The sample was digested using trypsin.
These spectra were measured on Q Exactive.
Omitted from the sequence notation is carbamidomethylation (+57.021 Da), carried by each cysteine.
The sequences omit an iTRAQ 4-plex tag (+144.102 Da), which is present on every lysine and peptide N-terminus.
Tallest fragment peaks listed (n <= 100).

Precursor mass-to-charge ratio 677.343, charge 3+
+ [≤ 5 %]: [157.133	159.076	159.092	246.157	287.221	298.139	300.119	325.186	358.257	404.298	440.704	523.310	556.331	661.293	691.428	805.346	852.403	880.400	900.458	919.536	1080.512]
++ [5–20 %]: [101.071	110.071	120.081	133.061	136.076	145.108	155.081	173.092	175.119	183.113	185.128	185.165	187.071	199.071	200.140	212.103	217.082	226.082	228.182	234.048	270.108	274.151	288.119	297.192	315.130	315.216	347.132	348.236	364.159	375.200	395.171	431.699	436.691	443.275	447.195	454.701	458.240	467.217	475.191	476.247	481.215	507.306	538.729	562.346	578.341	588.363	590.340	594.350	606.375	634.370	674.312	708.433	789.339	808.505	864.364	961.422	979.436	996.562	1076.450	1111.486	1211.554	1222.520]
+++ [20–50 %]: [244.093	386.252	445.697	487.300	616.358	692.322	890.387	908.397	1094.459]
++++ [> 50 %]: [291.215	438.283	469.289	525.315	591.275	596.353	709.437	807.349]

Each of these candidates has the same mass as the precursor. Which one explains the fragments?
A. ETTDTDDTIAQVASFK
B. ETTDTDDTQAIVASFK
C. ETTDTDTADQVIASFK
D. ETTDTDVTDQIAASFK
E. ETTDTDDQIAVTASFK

Candidate C.

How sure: secure, 99%
What each peak is: Q immonium (101.071), F immonium (120.081), intact tag (145.108), int(TA-H2O) (155.081), int(IA-CO) (157.133), int(AS) (159.076), int(TA) (173.092), int(IA) (185.128), int(AD) (187.071), int(TD-H2O) (199.071), int(TD) (217.082), int(DQ) (244.093), a1 (246.157), int(DTA-H2O) (270.108), b1 (274.151), int(DTA) (288.119), y1 (291.215), int(ADQ) (315.130), b2 (375.200), y2 (438.283), b3-H2O (458.240), b3 (476.247), y3-H2O (507.306), y3 (525.315), y4-H2O (578.341), b4 (591.275), y4 (596.353), b5-H2O (674.312), y5-H2O (691.428), b5 (692.322), y5 (709.437), b6-H2O (789.339), b6 (807.349), y6 (808.505), a7 (880.400), b7-H2O (890.387), b7 (908.397), y7-NH3 (919.536), b8-H2O (961.422), b8 (979.436), b9-H2O (1076.450), b9 (1094.459), b10 (1222.520)